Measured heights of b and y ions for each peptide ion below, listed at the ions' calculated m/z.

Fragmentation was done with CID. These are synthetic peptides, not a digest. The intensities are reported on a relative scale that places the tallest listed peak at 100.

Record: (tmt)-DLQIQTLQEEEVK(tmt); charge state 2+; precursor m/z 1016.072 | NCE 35
345.197 [31%] b1
376.276 [36%] y1
458.281 [25%] b2
475.344 [40%] y2
586.340 [100%] b3
604.387 [27%] y3
699.424 [52%] b4
733.429 [36%] y4
827.482 [61%] b5
862.472 [33%] y5
928.530 [38%] b6
990.531 [39%] y6
1041.614 [25%] b7
1103.615 [38%] y7
1169.673 [29%] b8
1204.662 [63%] y8
1298.715 [26%] b9
1332.721 [52%] y9
1427.758 [21%] b10
1445.805 [39%] y10
1556.801 [30%] b11
1573.864 [12%] y11
1655.869 [21%] b12
1686.948 [14%] y12

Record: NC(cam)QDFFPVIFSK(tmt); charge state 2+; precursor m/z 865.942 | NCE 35
275.081 [2%] b2
376.276 [10%] y1
403.139 [2%] b3
460.294 [1%] y6(2+)
463.308 [9%] y2
518.166 [5%] b4
533.829 [2%] y7(2+)
607.363 [1%] y8(2+)
610.376 [27%] y3
665.235 [6%] b5
723.460 [17%] y4
728.906 [3%] y10(2+)
808.921 [2%] y11(2+)
812.303 [25%] b6
822.529 [9%] y5
909.356 [1%] b7
919.581 [100%] y6
1008.424 [4%] b8
1066.650 [29%] y7
1121.508 [7%] b9
1213.718 [6%] y8
1268.577 [3%] b10
1328.745 [5%] y9
1355.609 [2%] b11
1456.804 [3%] y10

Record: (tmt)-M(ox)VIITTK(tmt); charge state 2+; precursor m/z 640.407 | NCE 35
376.276 [41%] y1
377.206 [40%] b1
476.274 [25%] b2
477.323 [39%] y2
578.371 [81%] y3
589.358 [45%] b3
691.455 [100%] y4
702.442 [30%] b4
803.490 [12%] b5
804.539 [84%] y5
903.608 [66%] y6
904.538 [37%] b6